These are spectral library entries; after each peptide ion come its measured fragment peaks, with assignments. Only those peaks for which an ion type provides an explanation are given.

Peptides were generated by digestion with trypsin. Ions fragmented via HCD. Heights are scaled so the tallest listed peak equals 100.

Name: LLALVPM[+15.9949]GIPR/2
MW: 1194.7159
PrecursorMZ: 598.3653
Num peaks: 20
175.119 15 y1
199.181 59 a2
227.176 67 b2
255.145 5 y2-NH3
272.172 15 y2
284.197 14 internal ALV
298.213 80 b3
343.687 4 y6²⁺
383.302 11 a4
397.282 15 internal LALV
401.184 5 internal VPM[+15.9949]G
411.296 8 b4
622.367 100 y6-CH4SO
686.365 72 y6
721.434 22 y7-CH4SO
785.431 12 y7
834.522 21 y8-CH4SO
898.520 12 y8
905.558 47 y9-CH4SO
969.553 24 y9
Conf.: 0.99